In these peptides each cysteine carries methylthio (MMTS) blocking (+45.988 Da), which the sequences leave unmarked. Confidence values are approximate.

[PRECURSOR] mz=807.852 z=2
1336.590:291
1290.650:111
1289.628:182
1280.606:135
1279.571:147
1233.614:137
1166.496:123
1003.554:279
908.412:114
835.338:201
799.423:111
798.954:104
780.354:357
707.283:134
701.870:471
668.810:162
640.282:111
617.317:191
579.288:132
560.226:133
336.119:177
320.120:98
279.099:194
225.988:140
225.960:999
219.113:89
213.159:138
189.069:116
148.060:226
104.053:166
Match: CPEALFQPSFLGME, probability 0.99
Modified residues: only the fixed ones; Elemental formula: C72H107N15O21S3; Theoretical neutral mass: 1613.6928 Da; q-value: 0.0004; Precursor neutral mass: 1613.689 Da; Cleavage: one end was not made by the enzyme
Assignments:
104.053 imm. M
148.060 y1
279.099 y2
336.119 y3
560.226 b5
707.283 b6
780.354 y7
835.338 b7
908.412 y8
1166.496 b10
1279.571 b11
1336.590 b12

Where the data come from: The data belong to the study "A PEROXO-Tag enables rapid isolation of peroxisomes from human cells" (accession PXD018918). Sample from Homo sapiens. Sample conditions: strain: HEK293T; material: whole-cell lysate; extract: none (whole-cell digest); pool: Control-PEROXO and HA-PEROXO cells combined, high pH fractionated. The protease used was trypsin. The data come from Q Exactive HF-X.